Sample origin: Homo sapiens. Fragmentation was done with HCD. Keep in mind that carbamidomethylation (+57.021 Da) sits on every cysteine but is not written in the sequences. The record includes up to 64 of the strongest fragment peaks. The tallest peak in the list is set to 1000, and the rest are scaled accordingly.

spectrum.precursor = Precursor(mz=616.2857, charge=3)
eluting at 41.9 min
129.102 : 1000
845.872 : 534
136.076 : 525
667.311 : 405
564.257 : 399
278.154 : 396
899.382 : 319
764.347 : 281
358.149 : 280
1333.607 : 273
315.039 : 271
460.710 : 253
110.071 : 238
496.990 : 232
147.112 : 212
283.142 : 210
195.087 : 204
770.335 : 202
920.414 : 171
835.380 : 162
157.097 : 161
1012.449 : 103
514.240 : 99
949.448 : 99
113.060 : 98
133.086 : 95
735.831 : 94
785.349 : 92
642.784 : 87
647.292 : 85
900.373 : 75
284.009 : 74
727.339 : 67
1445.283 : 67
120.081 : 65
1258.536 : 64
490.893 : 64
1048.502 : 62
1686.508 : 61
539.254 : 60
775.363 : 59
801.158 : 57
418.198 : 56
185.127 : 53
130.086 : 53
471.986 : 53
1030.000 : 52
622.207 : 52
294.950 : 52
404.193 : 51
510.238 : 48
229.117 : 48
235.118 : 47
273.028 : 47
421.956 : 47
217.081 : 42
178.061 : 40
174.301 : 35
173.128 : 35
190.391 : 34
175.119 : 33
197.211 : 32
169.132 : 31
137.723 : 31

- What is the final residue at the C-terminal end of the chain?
  Lysine [K].

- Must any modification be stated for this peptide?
  No, there is none to report.

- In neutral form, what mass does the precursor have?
  M = (m/z − 1.00728) × 3 = 1845.835 Da.

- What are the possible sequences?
  GVYGHPSHLESEFEMK
Estimated confidence: near certain

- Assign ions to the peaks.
  110.071 (immonium H) | 120.081 (immonium F) | 129.102 (a2+) | 130.086 (y1-NH3+) | 136.076 (immonium Y) | 147.112 (y1+) | 157.097 (b2+) | 195.087 (internal-GH) | 217.081 (internal-ES) | 235.118 (internal-HP) | 278.154 (y2+) | 358.149 (internal-YGH) | 418.198 (b8++) | 514.240 (b5+) | 539.254 (b10++) | 564.257 (y14+++) | 647.292 (b12++) | 667.311 (y11++) | 727.339 (y12-NH3++) | 735.831 (y12++) | 764.347 (y13++) | 770.335 (y6+) | 785.349 (b14++) | 835.380 (b8+) | 845.872 (y14++) | 899.382 (y7+) | 1012.449 (y8+) | 1333.607 (y11+)